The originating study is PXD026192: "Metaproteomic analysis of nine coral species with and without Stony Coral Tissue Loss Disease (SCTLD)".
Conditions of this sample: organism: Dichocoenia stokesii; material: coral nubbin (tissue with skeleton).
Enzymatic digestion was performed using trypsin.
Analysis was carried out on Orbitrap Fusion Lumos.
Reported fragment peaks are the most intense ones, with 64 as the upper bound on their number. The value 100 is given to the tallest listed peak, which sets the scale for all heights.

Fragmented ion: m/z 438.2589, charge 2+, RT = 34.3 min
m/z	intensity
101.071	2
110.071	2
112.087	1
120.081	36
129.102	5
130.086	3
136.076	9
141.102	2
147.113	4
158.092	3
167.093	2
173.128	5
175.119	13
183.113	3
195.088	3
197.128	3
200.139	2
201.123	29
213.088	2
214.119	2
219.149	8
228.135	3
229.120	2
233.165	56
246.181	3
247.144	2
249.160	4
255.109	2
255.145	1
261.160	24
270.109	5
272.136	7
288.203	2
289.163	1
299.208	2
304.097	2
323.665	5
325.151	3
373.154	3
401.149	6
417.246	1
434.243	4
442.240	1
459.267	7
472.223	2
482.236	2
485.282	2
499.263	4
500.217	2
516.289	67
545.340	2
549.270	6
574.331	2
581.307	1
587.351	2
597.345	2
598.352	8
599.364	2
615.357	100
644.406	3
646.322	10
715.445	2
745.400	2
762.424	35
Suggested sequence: IFVGGLNR (99%)
Share of listed intensity explained: 70%; Bond coverage: 6 of 7; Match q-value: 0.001; Observed mass: 874.503 Da
Explained peaks: 112.087 [imm(R-NH3)] | 120.081 [imm(F)] | 158.092 [y1-NH3] | 175.119 [y1] | 200.139 [internal LN-CO] | 214.119 [internal VGG] | 219.149 [internal FV-CO] | 228.135 [internal LN] | 233.165 [a2] | 247.144 [internal FV] | 261.160 [b2] | 272.136 [y2-NH3] | 289.163 [y2] | 417.246 [b4] | 442.240 [y4-NH3] | 459.267 [y4] | 499.263 [y5-NH3] | 516.289 [y5] | 587.351 [b6] | 615.357 [y6] | 745.400 [y7-NH3] | 762.424 [y7]